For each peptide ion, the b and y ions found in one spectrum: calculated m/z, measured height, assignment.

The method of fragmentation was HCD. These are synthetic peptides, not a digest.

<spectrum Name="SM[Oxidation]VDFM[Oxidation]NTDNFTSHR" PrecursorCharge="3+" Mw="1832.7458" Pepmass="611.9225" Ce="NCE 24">
<ms2>
<ion mz="175.119" intensity="3.4" assignment="y1"/>
<ion mz="235.075" intensity="50.1" assignment="b2"/>
<ion mz="250.632" intensity="1.1" assignment="y4^2"/>
<ion mz="312.178" intensity="2.2" assignment="y2"/>
<ion mz="324.167" intensity="1.3" assignment="y5^2"/>
<ion mz="334.143" intensity="11.1" assignment="b3"/>
<ion mz="381.188" intensity="5.0" assignment="y6^2"/>
<ion mz="399.210" intensity="5.3" assignment="y3"/>
<ion mz="438.702" intensity="1.9" assignment="y7^2"/>
<ion mz="449.170" intensity="3.9" assignment="b4"/>
<ion mz="489.225" intensity="2.8" assignment="y8^2"/>
<ion mz="500.258" intensity="11.5" assignment="y4"/>
<ion mz="546.247" intensity="3.4" assignment="y9^2"/>
<ion mz="596.238" intensity="2.6" assignment="b5"/>
<ion mz="619.765" intensity="7.2" assignment="y10^2"/>
<ion mz="647.326" intensity="5.3" assignment="y5"/>
<ion mz="693.299" intensity="16.5" assignment="y11^2"/>
<ion mz="743.274" intensity="4.0" assignment="b6"/>
<ion mz="750.812" intensity="48.1" assignment="y12^2"/>
<ion mz="761.369" intensity="7.8" assignment="y6"/>
<ion mz="800.346" intensity="100.0" assignment="y13^2"/>
<ion mz="857.317" intensity="0.7" assignment="b7"/>
<ion mz="873.864" intensity="1.1" assignment="y14^2"/>
<ion mz="876.396" intensity="6.9" assignment="y7"/>
<ion mz="977.444" intensity="2.2" assignment="y8"/>
<ion mz="1073.391" intensity="1.4" assignment="b9"/>
<ion mz="1091.486" intensity="2.3" assignment="y9"/>
<ion mz="1187.434" intensity="0.6" assignment="b10"/>
</ms2>
</spectrum>

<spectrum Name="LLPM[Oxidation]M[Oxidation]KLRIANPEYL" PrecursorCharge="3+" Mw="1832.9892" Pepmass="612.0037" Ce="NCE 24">
<ms2>
<ion mz="132.102" intensity="19.3" assignment="y1"/>
<ion mz="227.175" intensity="8.9" assignment="b2"/>
<ion mz="295.165" intensity="44.7" assignment="y2"/>
<ion mz="471.264" intensity="0.8" assignment="b4"/>
<ion mz="521.261" intensity="3.5" assignment="y4"/>
<ion mz="564.835" intensity="0.4" assignment="b9^2"/>
<ion mz="600.354" intensity="1.7" assignment="b10^2"/>
<ion mz="682.374" intensity="0.4" assignment="y11^2"/>
<ion mz="705.902" intensity="1.3" assignment="b12^2"/>
<ion mz="770.423" intensity="100.0" assignment="b13^2"/>
<ion mz="804.418" intensity="8.8" assignment="y13^2"/>
<ion mz="851.955" intensity="19.0" assignment="b14^2"/>
<ion mz="860.960" intensity="0.4" assignment="y14^2"/>
<ion mz="1199.700" intensity="0.8" assignment="b10"/>
</ms2>
</spectrum>

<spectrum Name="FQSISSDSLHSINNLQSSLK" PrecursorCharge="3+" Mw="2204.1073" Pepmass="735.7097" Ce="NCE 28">
<ms2>
<ion mz="147.113" intensity="3.5" assignment="y1"/>
<ion mz="260.197" intensity="2.0" assignment="y2"/>
<ion mz="276.134" intensity="54.9" assignment="b2"/>
<ion mz="347.229" intensity="2.4" assignment="y3"/>
<ion mz="363.166" intensity="12.0" assignment="b3"/>
<ion mz="434.261" intensity="4.7" assignment="y4"/>
<ion mz="476.250" intensity="0.9" assignment="b4"/>
<ion mz="562.320" intensity="3.3" assignment="y5"/>
<ion mz="595.278" intensity="0.6" assignment="b11^2"/>
<ion mz="620.836" intensity="6.6" assignment="y11^2"/>
<ion mz="651.820" intensity="0.8" assignment="b12^2"/>
<ion mz="677.378" intensity="1.2" assignment="y12^2"/>
<ion mz="708.841" intensity="0.6" assignment="b13^2"/>
<ion mz="720.894" intensity="4.8" assignment="y13^2"/>
<ion mz="778.407" intensity="3.2" assignment="y14^2"/>
<ion mz="789.446" intensity="2.4" assignment="y7"/>
<ion mz="821.923" intensity="9.2" assignment="y15^2"/>
<ion mz="865.439" intensity="42.1" assignment="y16^2"/>
<ion mz="886.434" intensity="1.1" assignment="b16^2"/>
<ion mz="903.489" intensity="7.5" assignment="y8"/>
<ion mz="921.981" intensity="15.6" assignment="y17^2"/>
<ion mz="965.497" intensity="100.0" assignment="y18^2"/>
<ion mz="1016.573" intensity="3.3" assignment="y9"/>
<ion mz="1029.527" intensity="2.4" assignment="y19^2"/>
<ion mz="1030.008" intensity="2.7" assignment="b19^2"/>
<ion mz="1103.605" intensity="9.0" assignment="y10"/>
<ion mz="1240.664" intensity="5.6" assignment="y11"/>
<ion mz="1353.749" intensity="0.8" assignment="y12"/>
</ms2>
</spectrum>

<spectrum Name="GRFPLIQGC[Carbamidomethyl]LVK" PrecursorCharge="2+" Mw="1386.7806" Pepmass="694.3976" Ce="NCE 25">
<ms2>
<ion mz="147.113" intensity="100.0" assignment="y1"/>
<ion mz="214.130" intensity="23.4" assignment="b2"/>
<ion mz="246.181" intensity="62.2" assignment="y2"/>
<ion mz="359.265" intensity="9.8" assignment="y3"/>
<ion mz="361.198" intensity="16.7" assignment="b3"/>
<ion mz="409.234" intensity="28.0" assignment="y7^2"/>
<ion mz="514.302" intensity="8.6" assignment="y9^2"/>
<ion mz="515.269" intensity="48.9" assignment="b9^2"/>
<ion mz="571.335" intensity="7.9" assignment="b5"/>
<ion mz="571.811" intensity="86.8" assignment="b10^2"/>
<ion mz="576.317" intensity="30.0" assignment="y5"/>
<ion mz="621.345" intensity="38.2" assignment="b11^2"/>
<ion mz="684.419" intensity="43.8" assignment="b6"/>
<ion mz="704.376" intensity="31.3" assignment="y6"/>
<ion mz="812.478" intensity="30.4" assignment="b7"/>
<ion mz="817.460" intensity="10.0" assignment="y7"/>
<ion mz="1027.597" intensity="30.1" assignment="y9"/>
<ion mz="1029.530" intensity="27.8" assignment="b9"/>
<ion mz="1142.614" intensity="63.4" assignment="b10"/>
<ion mz="1174.665" intensity="26.0" assignment="y10"/>
<ion mz="1241.682" intensity="96.3" assignment="b11"/>
</ms2>
</spectrum>

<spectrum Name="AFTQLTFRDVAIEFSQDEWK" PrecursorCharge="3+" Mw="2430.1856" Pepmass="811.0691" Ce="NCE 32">
<ms2>
<ion mz="147.113" intensity="21.9" assignment="y1"/>
<ion mz="219.113" intensity="57.4" assignment="b2"/>
<ion mz="320.160" intensity="18.4" assignment="b3"/>
<ion mz="333.192" intensity="63.9" assignment="y2"/>
<ion mz="448.219" intensity="5.8" assignment="b4"/>
<ion mz="462.235" intensity="23.8" assignment="y3"/>
<ion mz="470.214" intensity="5.4" assignment="y7^2"/>
<ion mz="540.777" intensity="26.6" assignment="b9^2"/>
<ion mz="561.303" intensity="10.5" assignment="b5"/>
<ion mz="577.262" intensity="32.4" assignment="y4"/>
<ion mz="590.311" intensity="11.5" assignment="b10^2"/>
<ion mz="625.830" intensity="9.8" assignment="b11^2"/>
<ion mz="676.330" intensity="5.8" assignment="y11^2"/>
<ion mz="705.320" intensity="23.6" assignment="y5"/>
<ion mz="792.352" intensity="76.6" assignment="y6"/>
<ion mz="811.894" intensity="14.1" assignment="y13^2"/>
<ion mz="885.428" intensity="15.6" assignment="y14^2"/>
<ion mz="935.952" intensity="57.9" assignment="y15^2"/>
<ion mz="939.421" intensity="100.0" assignment="y7"/>
<ion mz="992.494" intensity="53.7" assignment="y16^2"/>
<ion mz="1056.523" intensity="31.9" assignment="y17^2"/>
<ion mz="1068.463" intensity="72.5" assignment="y8"/>
<ion mz="1080.547" intensity="34.7" assignment="b9"/>
<ion mz="1107.047" intensity="53.1" assignment="y18^2"/>
<ion mz="1179.616" intensity="16.0" assignment="b10"/>
<ion mz="1181.547" intensity="29.0" assignment="y9"/>
<ion mz="1250.653" intensity="67.4" assignment="b11"/>
<ion mz="1252.584" intensity="25.5" assignment="y10"/>
<ion mz="1351.653" intensity="6.4" assignment="y11"/>
<ion mz="1363.737" intensity="15.0" assignment="b12"/>
<ion mz="1492.779" intensity="8.9" assignment="b13"/>
</ms2>
</spectrum>

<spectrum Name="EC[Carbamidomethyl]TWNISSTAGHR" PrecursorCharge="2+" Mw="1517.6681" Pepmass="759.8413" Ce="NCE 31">
<ms2>
<ion mz="175.119" intensity="12.8" assignment="y1"/>
<ion mz="290.081" intensity="14.9" assignment="b2"/>
<ion mz="312.178" intensity="3.3" assignment="y2"/>
<ion mz="369.199" intensity="10.0" assignment="y3"/>
<ion mz="391.128" intensity="12.6" assignment="b3"/>
<ion mz="440.236" intensity="7.5" assignment="y4"/>
<ion mz="471.741" intensity="0.9" assignment="y9^2"/>
<ion mz="541.284" intensity="8.7" assignment="y5"/>
<ion mz="564.781" intensity="2.6" assignment="y10^2"/>
<ion mz="577.208" intensity="1.5" assignment="b4"/>
<ion mz="615.305" intensity="3.2" assignment="y11^2"/>
<ion mz="628.316" intensity="19.3" assignment="y6"/>
<ion mz="691.250" intensity="3.2" assignment="b5"/>
<ion mz="695.320" intensity="1.9" assignment="y12^2"/>
<ion mz="715.348" intensity="100.0" assignment="y7"/>
<ion mz="804.334" intensity="3.0" assignment="b6"/>
<ion mz="828.432" intensity="36.6" assignment="y8"/>
<ion mz="942.475" intensity="57.2" assignment="y9"/>
<ion mz="1128.554" intensity="27.3" assignment="y10"/>
<ion mz="1229.602" intensity="20.9" assignment="y11"/>
</ms2>
</spectrum>

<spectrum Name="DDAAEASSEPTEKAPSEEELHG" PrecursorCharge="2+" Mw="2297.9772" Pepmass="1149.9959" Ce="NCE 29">
<ms2>
<ion mz="213.098" intensity="100.0" assignment="y2"/>
<ion mz="231.061" intensity="6.9" assignment="b2"/>
<ion mz="302.098" intensity="33.6" assignment="b3"/>
<ion mz="326.182" intensity="26.0" assignment="y3"/>
<ion mz="373.135" intensity="34.9" assignment="b4"/>
<ion mz="455.225" intensity="11.8" assignment="y4"/>
<ion mz="502.178" intensity="35.6" assignment="b5"/>
<ion mz="573.215" intensity="32.9" assignment="b6"/>
<ion mz="584.267" intensity="10.2" assignment="y5"/>
<ion mz="660.247" intensity="20.1" assignment="b7"/>
<ion mz="712.339" intensity="16.6" assignment="y13^2"/>
<ion mz="713.310" intensity="3.2" assignment="y6"/>
<ion mz="747.279" intensity="4.9" assignment="b8"/>
<ion mz="776.860" intensity="3.7" assignment="y14^2"/>
<ion mz="800.342" intensity="5.4" assignment="y7"/>
<ion mz="820.376" intensity="8.4" assignment="y15^2"/>
<ion mz="863.892" intensity="23.4" assignment="y16^2"/>
<ion mz="876.322" intensity="9.5" assignment="b9"/>
<ion mz="897.395" intensity="84.0" assignment="y8"/>
<ion mz="899.411" intensity="29.3" assignment="y17^2"/>
<ion mz="963.932" intensity="15.6" assignment="y18^2"/>
<ion mz="968.432" intensity="41.4" assignment="y9"/>
<ion mz="987.408" intensity="4.0" assignment="b19^2"/>
<ion mz="999.450" intensity="8.0" assignment="y19^2"/>
<ion mz="1034.969" intensity="25.2" assignment="y20^2"/>
<ion mz="1074.422" intensity="2.3" assignment="b11"/>
<ion mz="1092.482" intensity="12.2" assignment="y21^2"/>
<ion mz="1096.527" intensity="20.3" assignment="y10"/>
<ion mz="1112.480" intensity="31.2" assignment="b21^2"/>
<ion mz="1203.465" intensity="2.0" assignment="b12"/>
<ion mz="1225.570" intensity="5.5" assignment="y11"/>
<ion mz="1326.617" intensity="3.4" assignment="y12"/>
<ion mz="1402.597" intensity="17.1" assignment="b14"/>
<ion mz="1423.670" intensity="43.8" assignment="y13"/>
</ms2>
</spectrum>

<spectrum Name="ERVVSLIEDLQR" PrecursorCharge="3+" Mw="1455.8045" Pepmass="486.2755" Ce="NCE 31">
<ms2>
<ion mz="175.119" intensity="12.8" assignment="y1"/>
<ion mz="208.634" intensity="1.4" assignment="y3^2"/>
<ion mz="286.151" intensity="7.7" assignment="b2"/>
<ion mz="303.178" intensity="11.6" assignment="y2"/>
<ion mz="342.706" intensity="0.8" assignment="b6^2"/>
<ion mz="385.219" intensity="1.1" assignment="b3"/>
<ion mz="387.211" intensity="3.5" assignment="y6^2"/>
<ion mz="399.248" intensity="2.3" assignment="b7^2"/>
<ion mz="416.262" intensity="27.0" assignment="y3"/>
<ion mz="484.288" intensity="5.1" assignment="b4"/>
<ion mz="487.269" intensity="13.5" assignment="y8^2"/>
<ion mz="531.289" intensity="47.4" assignment="y4"/>
<ion mz="571.320" intensity="30.7" assignment="b5"/>
<ion mz="586.338" intensity="0.8" assignment="y10^2"/>
<ion mz="660.331" intensity="100.0" assignment="y5"/>
<ion mz="684.404" intensity="98.2" assignment="b6"/>
<ion mz="773.415" intensity="19.1" assignment="y6"/>
<ion mz="797.488" intensity="15.3" assignment="b7"/>
<ion mz="886.499" intensity="0.6" assignment="y7"/>
<ion mz="926.531" intensity="0.7" assignment="b8"/>
<ion mz="973.531" intensity="0.7" assignment="y8"/>
<ion mz="1041.557" intensity="2.9" assignment="b9"/>
</ms2>
</spectrum>

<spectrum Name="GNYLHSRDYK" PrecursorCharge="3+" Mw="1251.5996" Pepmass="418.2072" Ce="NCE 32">
<ms2>
<ion mz="147.113" intensity="22.5" assignment="y1"/>
<ion mz="172.072" intensity="26.3" assignment="b2"/>
<ion mz="293.143" intensity="2.5" assignment="b5^2"/>
<ion mz="310.176" intensity="66.4" assignment="y2"/>
<ion mz="334.672" intensity="7.4" assignment="y5^2"/>
<ion mz="335.135" intensity="6.1" assignment="b3"/>
<ion mz="403.201" intensity="100.0" assignment="y6^2"/>
<ion mz="414.709" intensity="0.6" assignment="b7^2"/>
<ion mz="425.203" intensity="2.0" assignment="y3"/>
<ion mz="459.743" intensity="27.1" assignment="y7^2"/>
<ion mz="472.223" intensity="1.9" assignment="b8^2"/>
<ion mz="541.275" intensity="18.7" assignment="y8^2"/>
<ion mz="553.754" intensity="0.7" assignment="b9^2"/>
<ion mz="598.296" intensity="1.1" assignment="y9^2"/>
<ion mz="668.336" intensity="40.6" assignment="y5"/>
<ion mz="805.395" intensity="26.7" assignment="y6"/>
<ion mz="918.479" intensity="2.4" assignment="y7"/>
</ms2>
</spectrum>

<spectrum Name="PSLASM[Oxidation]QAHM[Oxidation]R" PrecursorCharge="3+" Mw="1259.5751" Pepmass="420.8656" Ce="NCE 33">
<ms2>
<ion mz="175.119" intensity="82.4" assignment="y1"/>
<ion mz="185.092" intensity="100.0" assignment="b2"/>
<ion mz="298.176" intensity="27.0" assignment="b3"/>
<ion mz="322.154" intensity="38.2" assignment="y2"/>
<ion mz="329.658" intensity="19.2" assignment="y5^2"/>
<ion mz="403.176" intensity="17.2" assignment="y6^2"/>
<ion mz="446.692" intensity="57.1" assignment="y7^2"/>
<ion mz="459.213" intensity="91.8" assignment="y3"/>
<ion mz="482.210" intensity="75.8" assignment="y8^2"/>
<ion mz="530.250" intensity="75.1" assignment="y4"/>
<ion mz="538.752" intensity="27.8" assignment="y9^2"/>
<ion mz="582.268" intensity="17.5" assignment="y10^2"/>
<ion mz="658.309" intensity="55.9" assignment="y5"/>
<ion mz="892.376" intensity="15.1" assignment="y7"/>
<ion mz="963.414" intensity="20.3" assignment="y8"/>
</ms2>
</spectrum>

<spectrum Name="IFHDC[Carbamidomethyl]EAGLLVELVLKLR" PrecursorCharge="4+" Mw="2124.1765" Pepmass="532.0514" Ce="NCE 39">
<ms2>
<ion mz="175.119" intensity="50.8" assignment="y1"/>
<ion mz="261.160" intensity="20.2" assignment="b2"/>
<ion mz="288.203" intensity="40.4" assignment="y2"/>
<ion mz="398.219" intensity="22.1" assignment="b3"/>
<ion mz="416.298" intensity="28.0" assignment="y3"/>
<ion mz="435.792" intensity="21.5" assignment="y7^2"/>
<ion mz="485.326" intensity="37.0" assignment="y8^2"/>
<ion mz="529.382" intensity="74.0" assignment="y4"/>
<ion mz="541.868" intensity="31.8" assignment="y9^2"/>
<ion mz="628.450" intensity="77.4" assignment="y5"/>
<ion mz="673.276" intensity="22.0" assignment="b5"/>
<ion mz="741.535" intensity="89.9" assignment="y6"/>
<ion mz="870.577" intensity="100.0" assignment="y7"/>
<ion mz="930.377" intensity="45.8" assignment="b8"/>
<ion mz="969.646" intensity="82.9" assignment="y8"/>
</ms2>
</spectrum>

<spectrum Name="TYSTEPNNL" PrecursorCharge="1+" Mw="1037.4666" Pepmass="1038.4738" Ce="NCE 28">
<ms2>
<ion mz="246.145" intensity="2.1" assignment="y2"/>
<ion mz="265.118" intensity="3.9" assignment="b2"/>
<ion mz="352.150" intensity="1.6" assignment="b3"/>
<ion mz="360.188" intensity="3.8" assignment="y3"/>
<ion mz="453.198" intensity="1.0" assignment="b4"/>
<ion mz="457.241" intensity="100.0" assignment="y4"/>
<ion mz="582.241" intensity="3.5" assignment="b5"/>
<ion mz="586.283" intensity="3.5" assignment="y5"/>
<ion mz="687.331" intensity="0.8" assignment="y6"/>
<ion mz="774.363" intensity="2.2" assignment="y7"/>
<ion mz="793.336" intensity="0.6" assignment="b7"/>
<ion mz="907.379" intensity="1.4" assignment="b8"/>
</ms2>
</spectrum>